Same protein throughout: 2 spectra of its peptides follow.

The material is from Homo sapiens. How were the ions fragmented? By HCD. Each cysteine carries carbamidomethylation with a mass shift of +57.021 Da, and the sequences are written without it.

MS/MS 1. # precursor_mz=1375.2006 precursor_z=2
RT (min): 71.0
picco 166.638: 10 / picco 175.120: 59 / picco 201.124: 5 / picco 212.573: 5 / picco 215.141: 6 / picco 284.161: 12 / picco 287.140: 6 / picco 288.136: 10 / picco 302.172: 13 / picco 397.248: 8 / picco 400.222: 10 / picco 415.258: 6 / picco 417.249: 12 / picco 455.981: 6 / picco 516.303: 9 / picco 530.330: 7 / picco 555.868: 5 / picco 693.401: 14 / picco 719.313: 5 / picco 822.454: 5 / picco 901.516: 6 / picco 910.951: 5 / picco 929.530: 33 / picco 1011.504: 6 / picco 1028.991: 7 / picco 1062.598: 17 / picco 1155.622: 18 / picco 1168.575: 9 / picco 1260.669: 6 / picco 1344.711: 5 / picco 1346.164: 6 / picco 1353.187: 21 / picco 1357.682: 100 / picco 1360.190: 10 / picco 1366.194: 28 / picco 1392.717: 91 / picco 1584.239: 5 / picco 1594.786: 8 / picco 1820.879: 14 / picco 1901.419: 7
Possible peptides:
1. SITLTWARPESDGGSEIQQYILER (confidence 0.99)
Annotation: y1 at 175.12 | b2 at 201.12 | int(IT) at 215.14 | b3-H2O at 284.16 | y2-NH3 at 287.14 | int(TW) at 288.14 | b3 at 302.17 | b4-H2O at 397.25 | y3-NH3 at 400.22 | b4 at 415.26 | y3 at 417.25 | b5 at 516.30 | y4 at 530.33 | y5 at 693.40 | y16 2+ at 910.95 | b8 at 929.53 | b19 2+ at 1028.99 | y8 at 1062.60 | b10 at 1155.62 | y10-H2O at 1260.67 | b12 at 1357.68 | prec-H2O 2+ at 1366.19 | y12 at 1392.72 | y14 at 1594.79 | y16 at 1820.88

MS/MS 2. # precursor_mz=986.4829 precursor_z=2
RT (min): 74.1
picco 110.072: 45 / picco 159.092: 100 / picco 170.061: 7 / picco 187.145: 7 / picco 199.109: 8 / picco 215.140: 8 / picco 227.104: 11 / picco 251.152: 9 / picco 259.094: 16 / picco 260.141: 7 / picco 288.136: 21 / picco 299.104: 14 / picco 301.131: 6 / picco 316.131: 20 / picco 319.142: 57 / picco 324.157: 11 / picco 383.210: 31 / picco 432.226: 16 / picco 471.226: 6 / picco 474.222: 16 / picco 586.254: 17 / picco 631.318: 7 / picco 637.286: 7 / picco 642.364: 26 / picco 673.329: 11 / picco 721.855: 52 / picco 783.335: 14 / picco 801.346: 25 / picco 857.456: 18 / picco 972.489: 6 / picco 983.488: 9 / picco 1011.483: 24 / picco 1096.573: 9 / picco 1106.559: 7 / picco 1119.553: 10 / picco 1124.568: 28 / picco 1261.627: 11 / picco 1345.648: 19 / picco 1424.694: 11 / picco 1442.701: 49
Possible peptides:
1. LTWEPPEFDGGTPILHY (confidence 0.99)
Annotation: imm(H) at 110.07 | imm(W) at 159.09 | a2 at 187.15 | int(TP) at 199.11 | b2 at 215.14 | int(EP) at 227.10 | int(LH) at 251.15 | int(TW-CO) at 260.14 | int(TW) at 288.14 | y2-H2O at 301.13 | int(WE) at 316.13 | y2 at 319.14 | int(EPP) at 324.16 | b3-H2O at 383.21 | y3 at 432.23 | int(PPEF) at 471.23 | int(PPEFD) at 586.25 | y5 at 642.36 | y12 2+ at 673.33 | y13 2+ at 721.86 | y8 at 857.46 | y9 at 972.49 | y10 at 1119.55 | y12 at 1345.65 | y13-H2O at 1424.69 | y13 at 1442.70

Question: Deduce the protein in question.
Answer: Titin (TTN, Q8WZ42).